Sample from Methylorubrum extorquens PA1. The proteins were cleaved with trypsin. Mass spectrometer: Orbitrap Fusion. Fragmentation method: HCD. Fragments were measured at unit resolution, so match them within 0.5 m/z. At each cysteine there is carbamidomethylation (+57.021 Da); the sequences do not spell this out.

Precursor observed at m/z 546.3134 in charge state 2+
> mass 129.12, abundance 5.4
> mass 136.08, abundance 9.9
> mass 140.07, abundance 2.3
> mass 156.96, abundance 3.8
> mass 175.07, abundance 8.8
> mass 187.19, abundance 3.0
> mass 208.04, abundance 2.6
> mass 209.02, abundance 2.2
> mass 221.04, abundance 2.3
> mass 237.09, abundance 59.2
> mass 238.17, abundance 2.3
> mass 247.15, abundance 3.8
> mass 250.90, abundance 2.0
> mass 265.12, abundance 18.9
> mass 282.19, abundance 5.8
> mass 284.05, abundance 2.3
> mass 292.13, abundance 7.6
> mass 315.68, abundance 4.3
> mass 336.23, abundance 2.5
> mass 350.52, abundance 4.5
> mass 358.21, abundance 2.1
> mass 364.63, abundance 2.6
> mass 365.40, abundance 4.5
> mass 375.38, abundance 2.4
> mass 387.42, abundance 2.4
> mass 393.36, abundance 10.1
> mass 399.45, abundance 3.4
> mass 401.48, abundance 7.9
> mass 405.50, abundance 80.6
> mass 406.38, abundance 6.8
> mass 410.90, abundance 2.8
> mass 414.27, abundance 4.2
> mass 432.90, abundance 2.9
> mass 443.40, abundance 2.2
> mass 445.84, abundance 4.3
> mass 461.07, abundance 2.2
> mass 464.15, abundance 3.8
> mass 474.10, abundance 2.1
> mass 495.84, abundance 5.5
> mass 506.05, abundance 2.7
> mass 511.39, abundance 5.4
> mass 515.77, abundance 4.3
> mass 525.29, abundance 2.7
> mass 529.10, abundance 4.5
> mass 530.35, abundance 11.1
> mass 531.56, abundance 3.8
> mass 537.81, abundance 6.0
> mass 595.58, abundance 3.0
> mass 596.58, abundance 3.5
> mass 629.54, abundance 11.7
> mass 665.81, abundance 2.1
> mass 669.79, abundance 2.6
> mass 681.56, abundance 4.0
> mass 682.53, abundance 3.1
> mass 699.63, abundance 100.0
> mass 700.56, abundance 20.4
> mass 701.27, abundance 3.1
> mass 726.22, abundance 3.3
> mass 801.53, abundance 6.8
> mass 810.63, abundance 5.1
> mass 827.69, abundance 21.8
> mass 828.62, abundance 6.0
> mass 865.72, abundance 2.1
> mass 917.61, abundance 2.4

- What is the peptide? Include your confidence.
  - TYQPSKLVR (prob. 99%)

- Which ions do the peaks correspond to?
  175.07 [y1]; 387.42 [y3]; 699.63 [y6]; 827.69 [y7]; 265.12 [b2]; 393.36 [b3]; 917.61 [b8]; 681.56 [y6-H2O]; 810.63 [y7-NH3]; 405.50 [y7-H2O 2+]; 375.38 [b3-H2O]; 801.53 [b7-NH3]; 237.09 [a2]; 365.40 [a3]; 136.08 [immonium Y]; 700.56 [y6 M+1]; 828.62 [y7 M+1]

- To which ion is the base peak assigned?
  Ion y6 is the peak at m/z 699.63: the last 6 residues (PSKLVR), charge 1+.